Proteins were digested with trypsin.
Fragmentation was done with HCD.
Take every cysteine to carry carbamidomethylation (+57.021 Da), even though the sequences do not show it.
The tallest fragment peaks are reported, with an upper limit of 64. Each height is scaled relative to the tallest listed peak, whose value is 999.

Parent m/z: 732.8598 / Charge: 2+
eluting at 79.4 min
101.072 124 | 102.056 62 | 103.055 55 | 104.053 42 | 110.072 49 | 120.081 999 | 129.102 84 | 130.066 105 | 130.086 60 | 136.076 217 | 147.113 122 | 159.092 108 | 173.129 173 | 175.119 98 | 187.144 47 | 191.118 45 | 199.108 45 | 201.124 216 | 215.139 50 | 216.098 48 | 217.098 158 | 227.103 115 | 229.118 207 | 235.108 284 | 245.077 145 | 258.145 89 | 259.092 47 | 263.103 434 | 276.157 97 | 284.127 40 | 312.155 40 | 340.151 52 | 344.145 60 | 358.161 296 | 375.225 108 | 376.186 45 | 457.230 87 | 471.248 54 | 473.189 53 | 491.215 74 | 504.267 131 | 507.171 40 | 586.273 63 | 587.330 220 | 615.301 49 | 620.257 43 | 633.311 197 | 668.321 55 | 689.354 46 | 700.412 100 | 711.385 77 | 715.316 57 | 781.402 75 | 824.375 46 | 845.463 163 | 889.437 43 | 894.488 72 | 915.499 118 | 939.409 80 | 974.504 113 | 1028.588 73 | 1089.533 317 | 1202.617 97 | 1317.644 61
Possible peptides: {"FDIDELVEEVEK": "99%"}
Elemental formula: C65H101N13O25
Precursor mass error: +1.3 ppm
Explained intensity: 64%
Bond coverage: 10 of 11
Order not fixed by the main ion series: L6-V7
Annotated peaks:
147.113  y1
276.157  y2
375.225  y3
504.267  y4
633.311  y5
845.463  y7
974.504  y8
1089.533  y9
1202.617  y10
1317.644  y11
263.103  b2
376.186  b3
491.215  b4
620.257  b5
129.102  y1-18
130.086  y1-17
258.145  y2-18
615.301  y5-18
235.108  a2
201.124  internal DI-28
229.118  internal DI
245.077  internal DE
259.092  internal EE
340.151  internal IDE-18
344.145  internal DID
358.161  internal IDE
457.230  internal DELV
471.248  internal IDEL
473.189  internal DIDE
102.056  imm E
120.081  imm F